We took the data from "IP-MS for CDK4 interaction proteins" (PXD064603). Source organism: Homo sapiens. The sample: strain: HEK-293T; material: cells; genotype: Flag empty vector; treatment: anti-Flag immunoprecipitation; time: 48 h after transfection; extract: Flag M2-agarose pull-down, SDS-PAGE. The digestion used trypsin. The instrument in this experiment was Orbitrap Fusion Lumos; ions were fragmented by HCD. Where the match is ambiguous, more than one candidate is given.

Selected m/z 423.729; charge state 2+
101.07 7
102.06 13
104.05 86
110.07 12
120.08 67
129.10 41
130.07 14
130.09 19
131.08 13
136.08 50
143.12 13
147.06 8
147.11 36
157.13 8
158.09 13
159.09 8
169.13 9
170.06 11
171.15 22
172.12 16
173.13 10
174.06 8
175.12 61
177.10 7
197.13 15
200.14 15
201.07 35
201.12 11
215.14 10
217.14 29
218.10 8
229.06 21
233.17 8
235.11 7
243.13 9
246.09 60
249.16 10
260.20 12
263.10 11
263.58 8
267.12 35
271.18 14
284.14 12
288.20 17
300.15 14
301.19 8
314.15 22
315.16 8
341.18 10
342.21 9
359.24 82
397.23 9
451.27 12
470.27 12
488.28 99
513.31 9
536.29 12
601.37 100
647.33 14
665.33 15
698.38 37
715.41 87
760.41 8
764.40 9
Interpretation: MNIEALR (0.99)
Modified residues: none | Molecular formula: C35H63N11O11S | Calculated monoisotopic mass: 845.4429 Da | Source protein: Alpha-catulin (CTNNAL1, Q9UBT7) | Neutral mass: 845.443 Da
Identified fragments:
m/z 102.06: imm E
m/z 104.05: imm M
m/z 158.09: y1-NH3
m/z 175.12: y1
m/z 215.14: internal-IE-CO
m/z 218.10: a2
m/z 229.06: b2-NH3
m/z 243.13: internal-IE
m/z 246.09: b2
m/z 271.18: y2-NH3
m/z 288.20: y2
m/z 301.19: y5++
m/z 342.21: y3-NH3
m/z 359.24: y3
m/z 470.27: y4-H2O
m/z 488.28: y4
m/z 601.37: y5
m/z 698.38: y6-NH3
m/z 715.41: y6